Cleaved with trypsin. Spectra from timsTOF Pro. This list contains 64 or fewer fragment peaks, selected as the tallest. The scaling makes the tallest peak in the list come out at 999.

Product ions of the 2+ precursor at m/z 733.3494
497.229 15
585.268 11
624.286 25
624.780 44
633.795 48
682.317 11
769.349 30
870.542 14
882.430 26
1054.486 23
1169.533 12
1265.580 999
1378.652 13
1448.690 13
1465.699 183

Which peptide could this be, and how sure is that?
SIPNGDLSTENYR (prob. 0.99)

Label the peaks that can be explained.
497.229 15 ?
585.268 11 ?
624.286 25 y11-H2O²⁺
624.780 44 y11-NH3²⁺
633.795 48 ?
682.317 11 y5
769.349 30 y6
870.542 14 ?
882.430 26 y7
1054.486 23 y9
1169.533 12 ?
1265.580 999 y11
1378.652 13 y12
1448.690 13 ?
1465.699 183 prec

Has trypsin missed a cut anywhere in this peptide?
The peptide contains none.

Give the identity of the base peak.
Peak at m/z 1265.580, assigned y11: the last 11 residues (PNGDLSTENYR), charge 1+.

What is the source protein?
Uncharacterized protein (L915_11399, W2GK74), residues 124 to 136; the same sequence is also encoded elsewhere (other genes: 3).